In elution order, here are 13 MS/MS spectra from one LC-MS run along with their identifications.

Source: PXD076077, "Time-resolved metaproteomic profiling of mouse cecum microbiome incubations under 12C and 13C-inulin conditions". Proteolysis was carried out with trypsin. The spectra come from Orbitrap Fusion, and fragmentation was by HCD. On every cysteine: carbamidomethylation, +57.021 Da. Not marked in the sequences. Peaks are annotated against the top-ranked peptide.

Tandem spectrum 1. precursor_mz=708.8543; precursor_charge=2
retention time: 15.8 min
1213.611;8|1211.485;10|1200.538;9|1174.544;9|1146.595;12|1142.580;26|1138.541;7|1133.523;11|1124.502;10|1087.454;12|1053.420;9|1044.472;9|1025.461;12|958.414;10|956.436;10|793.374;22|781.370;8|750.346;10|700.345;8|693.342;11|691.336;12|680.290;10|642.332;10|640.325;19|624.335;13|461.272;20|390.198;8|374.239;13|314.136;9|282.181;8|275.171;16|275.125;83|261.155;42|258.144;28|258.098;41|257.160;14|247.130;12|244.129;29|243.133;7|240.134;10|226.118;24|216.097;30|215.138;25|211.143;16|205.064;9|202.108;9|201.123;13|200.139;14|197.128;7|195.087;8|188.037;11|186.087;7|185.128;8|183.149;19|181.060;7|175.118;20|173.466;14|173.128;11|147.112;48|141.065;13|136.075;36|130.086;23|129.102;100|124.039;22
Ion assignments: y1-H2O+ (129.102) | b2+ (275.125) | y1+ (147.112) | y2+ (261.155) | imm(Y) (136.075) | y2-NH3+ (244.129) | y10+ (1142.580) | y1-NH3+ (130.086) | b7+ (793.374) | y4+ (461.272) | y11++ (640.325) | y5+ (624.335) | y3+ (374.239) | b9-H2O+ (1025.461) | a2+ (247.130) | b6+ (680.290) | b8+ (956.436) | b3-H2O+ (314.136) | prec-NH3++ (700.345) | b10-H2O+ (1138.541)
Best hit: HHGNYALYSLNK (0.99)
Precursor mass error: -0.4 ppm; Explained intensity: 48%; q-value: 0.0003; Neutral mass: 1415.694 Da

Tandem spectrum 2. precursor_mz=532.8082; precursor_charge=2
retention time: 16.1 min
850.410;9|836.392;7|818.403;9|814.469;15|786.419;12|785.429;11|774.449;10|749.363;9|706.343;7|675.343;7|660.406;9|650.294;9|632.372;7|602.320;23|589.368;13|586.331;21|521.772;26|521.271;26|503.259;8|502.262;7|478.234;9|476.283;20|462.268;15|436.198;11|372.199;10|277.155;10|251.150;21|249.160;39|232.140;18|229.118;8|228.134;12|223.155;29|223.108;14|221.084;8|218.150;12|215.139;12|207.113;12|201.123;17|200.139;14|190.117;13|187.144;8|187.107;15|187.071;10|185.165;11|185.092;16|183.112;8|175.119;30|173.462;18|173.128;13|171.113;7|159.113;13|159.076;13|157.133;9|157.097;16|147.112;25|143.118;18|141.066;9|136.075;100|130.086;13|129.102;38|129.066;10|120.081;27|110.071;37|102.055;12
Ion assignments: y1-H2O+ (129.102) | imm(H) (110.071) | a2+ (223.155) | y1+ (147.112) | y6+ (602.320) | b2+ (251.150) | y8+ (814.469) | y1-NH3+ (130.086) | b7+ (774.449)
Best hit: HILVPVDGSK (0.90)
Precursor mass error: -0.7 ppm; Explained intensity: 21%; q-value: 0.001; Neutral mass: 1063.602 Da

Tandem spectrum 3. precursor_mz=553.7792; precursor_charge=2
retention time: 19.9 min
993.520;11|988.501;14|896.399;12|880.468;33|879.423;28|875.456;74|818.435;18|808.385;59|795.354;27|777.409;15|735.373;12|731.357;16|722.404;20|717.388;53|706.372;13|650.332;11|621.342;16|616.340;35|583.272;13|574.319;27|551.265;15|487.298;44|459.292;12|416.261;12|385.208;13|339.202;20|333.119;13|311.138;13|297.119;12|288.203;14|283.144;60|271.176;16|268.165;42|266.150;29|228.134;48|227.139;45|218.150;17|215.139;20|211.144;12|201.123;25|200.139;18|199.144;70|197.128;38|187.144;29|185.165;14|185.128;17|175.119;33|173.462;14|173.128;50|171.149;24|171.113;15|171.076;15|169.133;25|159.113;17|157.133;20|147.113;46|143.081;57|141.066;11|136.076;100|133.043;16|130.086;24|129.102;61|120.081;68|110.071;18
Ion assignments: y1-H2O+ (129.102) | y8+ (808.385) | b3+ (228.134) | y1+ (147.113) | y9+ (879.423) | y2-NH3+ (201.123) | y1-NH3+ (130.086) | a3+ (200.139) | y2+ (218.150)
Best hit: GGLAGSTVMDAK (0.90)
Precursor mass error: +0.1 ppm; Explained intensity: 18%; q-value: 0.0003; Neutral mass: 1105.544 Da

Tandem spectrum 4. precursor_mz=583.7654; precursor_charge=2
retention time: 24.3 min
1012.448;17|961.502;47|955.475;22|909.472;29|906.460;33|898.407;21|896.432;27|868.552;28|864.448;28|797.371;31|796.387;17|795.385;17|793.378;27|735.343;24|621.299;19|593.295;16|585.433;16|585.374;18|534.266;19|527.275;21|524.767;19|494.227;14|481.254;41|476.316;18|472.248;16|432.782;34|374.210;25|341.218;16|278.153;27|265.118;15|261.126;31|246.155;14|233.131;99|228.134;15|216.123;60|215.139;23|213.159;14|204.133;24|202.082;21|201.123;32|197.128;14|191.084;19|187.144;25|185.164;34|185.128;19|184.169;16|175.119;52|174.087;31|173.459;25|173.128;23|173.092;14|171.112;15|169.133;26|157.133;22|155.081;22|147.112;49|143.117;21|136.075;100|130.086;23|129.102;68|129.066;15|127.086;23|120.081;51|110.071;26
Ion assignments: imm(Y) (136.075) | y1+ (175.119) | imm(F) (120.081) | y6+ (735.343) | a2+ (127.086) | b2+ (155.081) | y7+ (898.407) | y5+ (621.299) | y4+ (534.266) | y8+ (1012.448)
Best hit: GPNYNSPFDR (0.99)
Precursor mass error: +0.9 ppm; Explained intensity: 20%; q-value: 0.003; Neutral mass: 1165.516 Da

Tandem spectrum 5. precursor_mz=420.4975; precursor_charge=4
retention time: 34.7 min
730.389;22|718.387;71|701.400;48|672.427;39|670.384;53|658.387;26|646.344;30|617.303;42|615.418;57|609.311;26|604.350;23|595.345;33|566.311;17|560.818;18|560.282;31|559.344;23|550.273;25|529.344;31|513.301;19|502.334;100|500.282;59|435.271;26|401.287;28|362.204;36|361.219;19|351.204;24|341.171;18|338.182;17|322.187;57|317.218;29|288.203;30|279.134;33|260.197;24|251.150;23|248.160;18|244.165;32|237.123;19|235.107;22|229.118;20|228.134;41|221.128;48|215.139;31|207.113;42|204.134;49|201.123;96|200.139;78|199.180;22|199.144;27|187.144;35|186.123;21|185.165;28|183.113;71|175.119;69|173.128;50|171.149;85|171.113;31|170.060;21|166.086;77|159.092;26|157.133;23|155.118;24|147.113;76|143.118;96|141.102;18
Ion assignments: a2+ (200.139) | y1+ (147.113) | y2+ (204.134) | y7+ (701.400) | b2+ (228.134) | y3+ (317.218) | y7++ (351.204) | y6+ (604.350) | y2-H2O+ (186.123) | y11-H2O++ (560.818)
Best hit: INISIHTAKPGMVIGK (0.90)
Precursor mass error: +0.5 ppm; Explained intensity: 17%; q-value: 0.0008; Neutral mass: 1677.961 Da

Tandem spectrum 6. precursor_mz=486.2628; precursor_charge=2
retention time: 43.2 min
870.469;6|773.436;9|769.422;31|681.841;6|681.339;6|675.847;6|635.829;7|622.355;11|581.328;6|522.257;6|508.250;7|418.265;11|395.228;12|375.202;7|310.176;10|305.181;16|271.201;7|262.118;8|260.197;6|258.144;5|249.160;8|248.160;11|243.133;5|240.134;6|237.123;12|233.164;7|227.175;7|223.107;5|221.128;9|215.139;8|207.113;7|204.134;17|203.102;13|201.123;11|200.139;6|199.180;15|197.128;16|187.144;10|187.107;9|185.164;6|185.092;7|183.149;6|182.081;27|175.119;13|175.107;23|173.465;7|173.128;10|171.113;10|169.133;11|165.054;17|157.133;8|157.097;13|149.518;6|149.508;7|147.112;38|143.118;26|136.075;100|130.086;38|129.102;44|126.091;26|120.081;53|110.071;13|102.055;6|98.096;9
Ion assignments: imm(F) (120.081) | y1-H2O+ (129.102) | y1-NH3+ (130.086) | y1+ (147.112) | y6+ (769.422) | a2+ (175.107) | b2+ (203.102) | y3+ (395.228) | y5+ (622.355) | y2+ (248.160) | b2-H2O+ (185.092) | internal-FNL (375.202) | y7+ (870.469)
Best hit: TTFNLFTK (0.99)
Precursor mass error: -1.4 ppm; Explained intensity: 33%; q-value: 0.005; Neutral mass: 970.511 Da

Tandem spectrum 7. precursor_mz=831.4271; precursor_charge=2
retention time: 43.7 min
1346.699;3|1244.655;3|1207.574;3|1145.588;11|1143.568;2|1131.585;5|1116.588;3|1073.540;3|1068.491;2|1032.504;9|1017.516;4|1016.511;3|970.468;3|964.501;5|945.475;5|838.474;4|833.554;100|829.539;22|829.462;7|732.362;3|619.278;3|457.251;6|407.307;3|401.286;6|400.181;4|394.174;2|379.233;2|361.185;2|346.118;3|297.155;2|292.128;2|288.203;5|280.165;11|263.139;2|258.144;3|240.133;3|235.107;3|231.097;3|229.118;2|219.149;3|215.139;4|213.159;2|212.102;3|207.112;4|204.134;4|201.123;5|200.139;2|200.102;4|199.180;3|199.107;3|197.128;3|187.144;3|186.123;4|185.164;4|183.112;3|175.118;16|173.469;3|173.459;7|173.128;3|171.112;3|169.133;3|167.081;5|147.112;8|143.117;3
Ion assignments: y1+ (175.118) | y10+ (1145.588) | y9+ (1032.504) | y8+ (945.475) | b4-H2O+ (400.181) | y6+ (732.362) | y5+ (619.278) | y11+ (1244.655)
Best hit: TSQTVLSNVINDTNR (0.90)
Precursor mass error: +1.0 ppm; Explained intensity: 15%; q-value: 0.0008; Neutral mass: 1660.840 Da

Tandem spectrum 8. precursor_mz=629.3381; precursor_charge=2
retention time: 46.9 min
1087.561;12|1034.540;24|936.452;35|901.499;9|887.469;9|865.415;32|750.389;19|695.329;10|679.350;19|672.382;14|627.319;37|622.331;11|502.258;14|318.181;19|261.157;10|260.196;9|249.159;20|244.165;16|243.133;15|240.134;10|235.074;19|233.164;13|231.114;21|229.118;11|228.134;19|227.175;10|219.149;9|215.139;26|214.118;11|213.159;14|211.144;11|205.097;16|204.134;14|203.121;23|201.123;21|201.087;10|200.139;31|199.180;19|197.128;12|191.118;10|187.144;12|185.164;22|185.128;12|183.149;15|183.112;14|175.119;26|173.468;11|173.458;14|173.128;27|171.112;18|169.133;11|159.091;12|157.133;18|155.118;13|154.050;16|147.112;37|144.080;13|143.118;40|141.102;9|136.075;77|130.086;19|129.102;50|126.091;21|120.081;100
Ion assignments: y1-H2O+ (129.102) | a2+ (143.118) | y1+ (147.112) | a3+ (200.139) | b3+ (228.134) | y1-NH3+ (130.086) | b2+ (171.112) | y2+ (204.134) | y11+ (1087.561) | y9+ (901.499)
Best hit: AVGEALEEIAAGK (0.90)
Precursor mass error: +0.3 ppm; Explained intensity: 20%; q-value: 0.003; Neutral mass: 1256.662 Da

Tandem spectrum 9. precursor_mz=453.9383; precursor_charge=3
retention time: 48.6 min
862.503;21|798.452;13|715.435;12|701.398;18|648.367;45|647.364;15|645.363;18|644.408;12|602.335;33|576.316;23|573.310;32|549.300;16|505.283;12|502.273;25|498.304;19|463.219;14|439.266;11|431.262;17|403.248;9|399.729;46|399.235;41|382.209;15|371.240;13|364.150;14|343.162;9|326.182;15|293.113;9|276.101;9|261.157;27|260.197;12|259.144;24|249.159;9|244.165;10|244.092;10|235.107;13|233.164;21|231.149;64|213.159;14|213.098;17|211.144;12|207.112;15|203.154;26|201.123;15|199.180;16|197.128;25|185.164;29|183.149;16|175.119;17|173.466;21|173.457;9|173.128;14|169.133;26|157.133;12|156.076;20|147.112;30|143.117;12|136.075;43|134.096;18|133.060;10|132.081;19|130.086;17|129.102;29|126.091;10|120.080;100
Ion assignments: imm(F) (120.080) | b4+ (399.235) | y1+ (147.112) | y1-H2O+ (129.102) | y7+ (862.503) | b5+ (498.304) | y1-NH3+ (130.086) | b4-NH3+ (382.209) | a4+ (371.240) | y2+ (260.197) | y6+ (715.435) | y4++ (244.165) | internal-DQV (343.162)
Best hit: KGNVVFLDQVLK (0.99)
Precursor mass error: +0.6 ppm; Explained intensity: 25%; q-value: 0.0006; Neutral mass: 1358.793 Da

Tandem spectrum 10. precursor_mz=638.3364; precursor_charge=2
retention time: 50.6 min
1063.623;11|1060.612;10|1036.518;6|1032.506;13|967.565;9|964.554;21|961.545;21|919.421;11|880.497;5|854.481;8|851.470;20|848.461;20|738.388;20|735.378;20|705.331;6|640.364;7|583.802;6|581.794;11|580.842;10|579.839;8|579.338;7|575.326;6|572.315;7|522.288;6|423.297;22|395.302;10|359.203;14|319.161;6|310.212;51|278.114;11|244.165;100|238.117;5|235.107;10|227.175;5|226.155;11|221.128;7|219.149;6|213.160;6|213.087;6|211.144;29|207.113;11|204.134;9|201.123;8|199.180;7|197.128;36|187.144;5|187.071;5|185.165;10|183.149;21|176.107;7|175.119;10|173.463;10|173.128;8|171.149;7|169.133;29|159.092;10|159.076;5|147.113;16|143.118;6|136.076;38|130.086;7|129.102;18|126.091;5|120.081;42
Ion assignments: y2+ (244.165) | imm(F) (120.081) | b2+ (211.144) | a2+ (183.149) | y1-H2O+ (129.102) | y1+ (147.113) | b9+ (1032.506) | y10++ (581.794) | y2-H2O+ (226.155) | y1-NH3+ (130.086) | internal-PDVM(ox)FV (705.331)
Best hit: IPDVM(ox)FVVDPK (0.90)
Precursor mass error: +0.1 ppm; Explained intensity: 30%; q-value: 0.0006; Neutral mass: 1274.658 Da

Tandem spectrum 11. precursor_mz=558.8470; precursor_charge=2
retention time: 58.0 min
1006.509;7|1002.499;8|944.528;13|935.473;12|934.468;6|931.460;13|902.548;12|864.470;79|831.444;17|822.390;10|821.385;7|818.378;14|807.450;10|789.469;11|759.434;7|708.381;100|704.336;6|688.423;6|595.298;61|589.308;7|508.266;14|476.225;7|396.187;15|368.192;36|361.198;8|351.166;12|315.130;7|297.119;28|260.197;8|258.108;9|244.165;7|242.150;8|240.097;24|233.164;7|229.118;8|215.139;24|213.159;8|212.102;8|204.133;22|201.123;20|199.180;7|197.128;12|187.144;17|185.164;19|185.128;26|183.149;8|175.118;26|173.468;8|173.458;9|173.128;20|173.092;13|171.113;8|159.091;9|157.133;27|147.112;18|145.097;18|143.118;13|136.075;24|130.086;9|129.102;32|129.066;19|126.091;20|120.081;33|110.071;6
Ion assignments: y1-H2O+ (129.102) | b2+ (215.139) | y1+ (147.112) | a2+ (187.144) | y8+ (902.548) | b2-H2O+ (197.128) | y7+ (789.469) | y1-NH3+ (130.086) | y6+ (688.423)
Best hit: LTLTVLSLEK (0.90)
Precursor mass error: -0.7 ppm; Explained intensity: 13%; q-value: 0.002; Neutral mass: 1115.679 Da

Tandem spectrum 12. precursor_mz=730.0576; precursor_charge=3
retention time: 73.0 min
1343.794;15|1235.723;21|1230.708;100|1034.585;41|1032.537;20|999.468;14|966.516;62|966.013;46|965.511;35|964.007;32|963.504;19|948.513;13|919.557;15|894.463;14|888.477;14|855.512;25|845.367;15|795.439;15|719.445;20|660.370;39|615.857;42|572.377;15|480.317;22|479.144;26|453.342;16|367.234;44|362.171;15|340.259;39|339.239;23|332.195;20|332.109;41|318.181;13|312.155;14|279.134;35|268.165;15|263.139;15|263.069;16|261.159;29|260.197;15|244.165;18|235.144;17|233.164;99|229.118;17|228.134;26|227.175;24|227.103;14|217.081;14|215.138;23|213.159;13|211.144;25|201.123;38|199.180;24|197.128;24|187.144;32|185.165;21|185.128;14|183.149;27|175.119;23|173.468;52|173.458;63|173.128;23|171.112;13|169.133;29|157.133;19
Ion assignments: y11+ (1230.708) | internal-PIGV (367.234) | y11++ (615.857) | b3+ (332.109) | y9+ (1034.585) | b4+ (479.144) | y16++ (855.512) | internal-PIK (339.239) | internal-PIGVI (480.317) | y6+ (719.445) | internal-PIG (268.165) | b8+ (845.367) | y8+ (919.557) | y5+ (572.377) | y12+ (1343.794) | internal-PVD (312.155) | b2+ (217.081)
Best hit: TDDM(ox)PIGVIPVDSLFSPIKK (0.90)
Precursor mass error: +0.6 ppm; Explained intensity: 28%; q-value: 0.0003; Neutral mass: 2187.151 Da

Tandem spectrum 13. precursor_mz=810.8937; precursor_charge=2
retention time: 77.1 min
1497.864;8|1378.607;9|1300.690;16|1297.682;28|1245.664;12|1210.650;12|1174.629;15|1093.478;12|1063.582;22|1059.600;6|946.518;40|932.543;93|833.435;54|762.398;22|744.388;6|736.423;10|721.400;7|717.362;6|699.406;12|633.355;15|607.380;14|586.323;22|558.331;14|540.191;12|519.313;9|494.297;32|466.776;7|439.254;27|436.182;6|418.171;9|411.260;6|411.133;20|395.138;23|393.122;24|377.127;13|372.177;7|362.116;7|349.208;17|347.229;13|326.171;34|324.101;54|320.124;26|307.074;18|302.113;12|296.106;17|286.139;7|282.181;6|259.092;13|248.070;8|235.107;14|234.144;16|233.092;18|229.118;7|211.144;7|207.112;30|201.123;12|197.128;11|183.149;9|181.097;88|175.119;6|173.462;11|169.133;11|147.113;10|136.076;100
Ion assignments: imm(Y) (136.076) | y8+ (932.543) | b2+ (324.101) | internal-PVE (326.171) | y4+ (494.297) | y11+ (1297.682) | internal-PVEI (439.254) | b3-H2O+ (393.122) | internal-CSF (395.138) | internal-PVEIF (586.323) | y9+ (1063.582) | b3+ (411.133) | a2+ (296.106) | y2+ (234.144) | y5+ (607.380) | internal-CSF-H2O (377.127) | y3+ (347.229) | y10+ (1210.650) | b4-H2O+ (540.191) | internal-PVEIFL (699.406) | y1+ (147.113) | y6+ (736.423) | y8++ (466.776)
Best hit: YCSFMPVEIFLSK (0.99)
Precursor mass error: +0.0 ppm; Explained intensity: 50%; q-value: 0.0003; Neutral mass: 1619.773 Da